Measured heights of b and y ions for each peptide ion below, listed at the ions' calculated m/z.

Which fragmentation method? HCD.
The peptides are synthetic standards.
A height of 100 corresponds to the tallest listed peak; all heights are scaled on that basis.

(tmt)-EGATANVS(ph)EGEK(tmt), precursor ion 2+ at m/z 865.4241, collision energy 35
359.213 [64.0] "b1"
376.276 [100.0] "y1"
416.234 [39.0] "b2"
487.271 [48.0] "b3"
505.318 [14.0] "y2"
562.340 [55.0] "y3"
588.319 [50.0] "b4"
659.356 [43.0] "b5"
691.382 [21.0] "y4"
773.399 [62.0] "b6"
872.468 [24.0] "b7"

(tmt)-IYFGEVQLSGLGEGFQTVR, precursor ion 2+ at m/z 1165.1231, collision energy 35
175.119 [32.3] "y1"
274.187 [6.5] "y2"
343.254 [100.0] "b1"
375.235 [6.5] "y3"
503.294 [3.2] "y4"
506.318 [70.9] "b2"
650.362 [3.2] "y5"
653.386 [32.3] "b3"
707.383 [41.9] "y6"
710.407 [16.1] "b4"
836.426 [3.2] "y7"
839.450 [61.3] "b5"
893.448 [16.1] "y8"
938.518 [38.7] "b6"
1006.532 [6.5] "y9"
1063.553 [22.6] "y10"
1066.577 [38.7] "b7"
1150.585 [35.5] "y11"
1179.661 [19.4] "b8"
1263.669 [25.8] "y12"
1266.693 [9.7] "b9"
1323.715 [9.7] "b10"
1391.728 [29.0] "y13"
1436.799 [9.7] "b11"
1490.796 [29.0] "y14"
1619.839 [9.7] "y15"
1622.863 [6.5] "b13"
1676.860 [35.5] "y16"
1823.929 [25.8] "y17"
1986.992 [32.3] "y18"

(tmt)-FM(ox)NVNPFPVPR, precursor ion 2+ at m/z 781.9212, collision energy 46
175.119 [67.4] "y1"
272.172 [100.0] "y2"
371.240 [4.7] "y3"
377.239 [100.0] "b1"
468.293 [65.1] "y4"
524.274 [18.6] "b2"
615.361 [9.3] "y5"
638.317 [39.5] "b3"
712.414 [48.8] "y6"
737.385 [18.6] "b4"
826.457 [14.0] "y7"
851.428 [30.2] "b5"
925.525 [9.3] "y8"
1039.568 [16.3] "y9"
1095.549 [4.7] "b7"

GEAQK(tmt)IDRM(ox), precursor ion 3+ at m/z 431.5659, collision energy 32
166.053 [25.0] "y1"
187.071 [68.8] "b2"
258.108 [10.0] "b3"
322.154 [13.7] "y2"
437.181 [31.2] "y3"
454.265 [66.3] "y5++"
486.272 [36.3] "b7++"
518.295 [33.7] "y6++"
550.265 [50.0] "y4"
553.813 [100.0] "y7++"

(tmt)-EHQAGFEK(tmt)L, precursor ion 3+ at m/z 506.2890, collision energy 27
132.102 [1.0] "y1"
248.639 [4.0] "b2++"
312.669 [100.0] "b3++"
348.187 [80.0] "b4++"
359.213 [4.0] "b1"
376.698 [66.0] "b5++"
383.239 [4.0] "y4++"
447.268 [2.0] "y6++"
450.232 [19.0] "b6++"
489.360 [37.0] "y2"
496.272 [43.0] "b2"
511.298 [5.0] "y7++"
514.754 [27.0] "b7++"
618.402 [28.0] "y3"
624.330 [7.0] "b3"
695.367 [3.0] "b4"
752.389 [4.0] "b5"
765.471 [11.0] "y4"
822.492 [29.0] "y5"
893.529 [12.0] "y6"

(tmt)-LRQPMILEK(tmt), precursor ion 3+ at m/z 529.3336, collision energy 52
250.181 [42.4] "b2++"
253.163 [8.1] "y2++"
314.211 [20.2] "b3++"
343.254 [48.5] "b1"
362.737 [24.2] "b4++"
376.276 [100.0] "y1"
428.257 [25.2] "b5++"
484.799 [6.1] "b6++"
499.355 [57.6] "b2"
505.318 [35.4] "y2"
618.402 [25.2] "y3"
627.414 [4.0] "b3"
724.467 [6.1] "b4"
731.486 [8.1] "y4"
855.507 [10.1] "b5"

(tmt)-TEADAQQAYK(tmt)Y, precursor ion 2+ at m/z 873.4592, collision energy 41
331.218 [25.0] "b1"
460.260 [45.0] "b2"
531.298 [17.0] "b3"
539.339 [29.0] "y2"
646.325 [100.0] "b4"
702.402 [17.0] "y3"
717.362 [26.0] "b5"
773.440 [12.0] "y4"
782.922 [1.0] "b10++"
845.420 [29.0] "b6"
901.498 [5.0] "y5"
973.479 [23.0] "b7"
1029.557 [2.0] "y6"
1044.516 [11.0] "b8"
1100.594 [5.0] "y7"
1207.579 [4.0] "b9"
1286.658 [1.0] "y9"

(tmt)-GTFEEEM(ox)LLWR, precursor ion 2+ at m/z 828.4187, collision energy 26
175.119 [100.0] "y1"
287.192 [28.6] "b1"
361.198 [19.0] "y2"
388.239 [28.6] "b2"
474.282 [12.7] "y3"
535.308 [19.0] "b3"
587.366 [15.9] "y4"
664.350 [50.8] "b4"
734.402 [11.1] "y5"
793.393 [44.4] "b5"

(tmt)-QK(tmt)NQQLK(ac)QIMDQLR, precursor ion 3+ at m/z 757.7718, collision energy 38
175.119 [50.0] "y1"
288.203 [8.0] "y2"
358.229 [19.0] "b1"
415.268 [20.0] "b3++"
416.262 [100.0] "y3"
479.298 [36.0] "b4++"
531.289 [12.0] "y4"
543.327 [86.0] "b5++"
599.869 [38.0] "b6++"
662.329 [20.0] "y5"
684.922 [37.0] "b7++"
715.487 [2.0] "b2"
748.951 [38.0] "b8++"
775.413 [20.0] "y6"
805.493 [8.0] "b9++"
829.530 [5.0] "b3"
871.013 [1.0] "b10++"
903.472 [18.0] "y7"
928.527 [13.0] "b11++"
992.556 [2.0] "b12++"
1049.098 [8.0] "b13++"
1073.577 [21.0] "y8"
1085.647 [6.0] "b5"
1186.661 [12.0] "y9"
1198.731 [4.0] "b6"
1314.720 [5.0] "y10"
1368.836 [2.0] "b7"
1442.778 [1.0] "y11"
1556.821 [2.0] "y12"

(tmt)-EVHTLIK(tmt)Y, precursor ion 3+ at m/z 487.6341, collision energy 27
182.081 [4.0] "y1"
298.174 [46.0] "b3++"
348.698 [81.0] "b4++"
359.213 [7.0] "b1"
405.240 [35.0] "b5++"
433.781 [2.0] "y5++"
458.281 [25.0] "b2"
461.782 [13.0] "b6++"
502.311 [2.0] "y6++"
539.339 [91.0] "y2"
595.340 [32.0] "b3"
640.411 [2.0] "b7++"
652.423 [100.0] "y3"
696.388 [8.0] "b4"
765.507 [46.0] "y4"
809.472 [4.0] "b5"
866.555 [24.0] "y5"